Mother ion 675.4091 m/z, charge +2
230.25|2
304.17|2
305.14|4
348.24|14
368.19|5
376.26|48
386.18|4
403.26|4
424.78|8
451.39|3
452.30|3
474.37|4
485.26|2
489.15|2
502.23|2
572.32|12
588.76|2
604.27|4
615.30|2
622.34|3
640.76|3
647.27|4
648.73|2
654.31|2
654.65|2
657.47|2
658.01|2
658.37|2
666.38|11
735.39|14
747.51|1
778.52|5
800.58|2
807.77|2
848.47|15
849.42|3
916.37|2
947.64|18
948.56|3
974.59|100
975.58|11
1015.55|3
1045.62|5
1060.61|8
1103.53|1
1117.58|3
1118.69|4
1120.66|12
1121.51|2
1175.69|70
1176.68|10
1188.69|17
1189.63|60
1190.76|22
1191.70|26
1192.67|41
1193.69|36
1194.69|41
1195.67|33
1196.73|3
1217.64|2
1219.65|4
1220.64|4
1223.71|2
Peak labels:
403.26  y3
615.30  y5
778.52  y6
974.59  y8
376.26  b1
572.32  b3
735.39  b4
848.47  b5
947.64  b6
1060.61  b7
1175.69  b8
386.18  y3-NH3
485.26  y4-NH3
348.24  a1
666.38  precursor-H2O++
849.42  b5 iso1
948.56  b6 iso1
975.58  y8 iso1
1176.68  b8 iso1
Rank 1: [+304.2071]-APVYLVLDR
Probability correct: 99%
Molecular formula: C57[13C]7H105N13[15N]2O16
Calculated monoisotopic mass: 1348.8039 Da
Precursor error: -0.2 ppm
Share of listed intensity explained: 48%
Cleavages seen: 7 of 8
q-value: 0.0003
Protein: VWFA domain-containing protein (KY5_4166c, A0A291QCI0)
Taxon: Streptomyces formicae
Precursor neutral mass: 1348.804 Da

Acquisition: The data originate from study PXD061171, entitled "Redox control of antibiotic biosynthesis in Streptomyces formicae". This one is from Streptomyces formicae. Conditions of this sample: material: whole-cell biomass; medium: SFM agar; time: 5 days growth. Proteolysis: trypsin. Mass spectrometer Orbitrap Eclipse, fragmentation CID. Fragments were measured at unit resolution, so match them within 0.5 m/z.